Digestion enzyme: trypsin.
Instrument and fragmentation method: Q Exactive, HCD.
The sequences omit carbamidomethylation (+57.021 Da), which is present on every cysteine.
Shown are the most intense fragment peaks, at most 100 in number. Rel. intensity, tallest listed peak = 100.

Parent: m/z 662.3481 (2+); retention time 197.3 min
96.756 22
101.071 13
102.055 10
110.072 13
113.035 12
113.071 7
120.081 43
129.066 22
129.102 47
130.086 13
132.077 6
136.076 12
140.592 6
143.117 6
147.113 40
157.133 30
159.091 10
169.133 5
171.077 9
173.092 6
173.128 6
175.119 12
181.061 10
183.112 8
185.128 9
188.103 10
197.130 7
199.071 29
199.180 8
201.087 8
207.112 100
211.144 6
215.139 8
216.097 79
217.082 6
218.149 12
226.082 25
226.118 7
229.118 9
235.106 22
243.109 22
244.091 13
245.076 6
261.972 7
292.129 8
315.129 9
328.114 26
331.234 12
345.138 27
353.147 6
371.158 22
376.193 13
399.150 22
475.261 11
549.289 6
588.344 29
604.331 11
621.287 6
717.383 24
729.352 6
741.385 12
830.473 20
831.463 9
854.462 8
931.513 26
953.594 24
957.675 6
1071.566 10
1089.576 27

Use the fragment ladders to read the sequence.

The neutral mass of the precursor (m/z 662.3481, 2+) is 1322.682 Da.

From a start of water plus a proton (19.018), the y ions read from the C-terminal end:
y1 175.119: +156.101 = R
y3 376.193: +201.074 = a mass that would fit N + S
y4 475.261: +99.068 = V
y5 588.344: +113.083 = L/I
y6 717.383: +129.039 = E
y7 830.473: +113.090 = L/I
y8 931.513: +101.040 = T
y10 1089.576: +158.063 = a mass that would fit A + S, or G + T
Gap from the last y ion to MH+: 234.11 = a mass that would fit A + Y, or F + S, or H + P

The b-ion series, read from the N-terminus, with a start of 1.007 (one proton):
b2 235.106: +234.099 = a mass that would fit A + Y, or F + S, or H + P
b3 292.129: +57.023 = G

Given the precursor mass, the b ion at 292.129 and the y ion at 931.513 break bonds that are 101.05 apart: T

Partial sequence: <gap 234.099>GTTLELV<gap 201.074>R. Read L as L or I.

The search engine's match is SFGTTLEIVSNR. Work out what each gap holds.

SF weighs 234.100, for the gap of 234.099.
SN weighs 201.075, for the gap of 201.074.
Total: 1322.683 Da calculated, 1322.682 Da from the precursor.

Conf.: 99%
Assignments:
102.055  E immonium
120.081  F immonium
175.119  y1
207.112  a2
235.106  b2
292.129  b3
376.193  y3
475.261  y4
588.344  y5
717.383  y6
830.473  y7
931.513  y8
1071.566  y10-H2O
1089.576  y10